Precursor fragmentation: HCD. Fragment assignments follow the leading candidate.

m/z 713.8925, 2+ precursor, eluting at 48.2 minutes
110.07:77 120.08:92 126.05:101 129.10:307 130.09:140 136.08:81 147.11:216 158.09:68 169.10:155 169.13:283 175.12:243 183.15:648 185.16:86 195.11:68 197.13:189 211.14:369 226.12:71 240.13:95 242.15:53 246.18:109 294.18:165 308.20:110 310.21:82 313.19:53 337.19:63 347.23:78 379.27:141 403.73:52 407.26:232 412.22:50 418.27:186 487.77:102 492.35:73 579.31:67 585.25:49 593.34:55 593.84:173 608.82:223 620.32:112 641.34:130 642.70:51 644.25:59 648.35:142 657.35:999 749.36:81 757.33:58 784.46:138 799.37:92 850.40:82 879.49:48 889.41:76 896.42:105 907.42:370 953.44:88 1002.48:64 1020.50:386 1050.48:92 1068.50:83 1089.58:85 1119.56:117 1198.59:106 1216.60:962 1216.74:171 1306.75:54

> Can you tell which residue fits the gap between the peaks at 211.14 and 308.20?
That is a gap of 97.06, so it matches proline (P) (residue mass 97.05).

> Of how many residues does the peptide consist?
The peptide has 14 residues.

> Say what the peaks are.
129.10 is y1-H2O, 130.09 is y1-NH3, 147.11 is y1, 183.15 is a2, 211.14 is b2, 246.18 is y2, 294.18 is int(PPV), 308.20 is b3, 310.21 is int(PVL), 347.23 is y3, 379.27 is a4, 407.26 is b4, 418.27 is y4, 608.82 is y12^2, 620.32 is y6, 648.35 is y13-H2O^2, 657.35 is y13^2, 749.36 is y7

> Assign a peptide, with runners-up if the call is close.
LPPVLGTESDATVK (prob. 99%)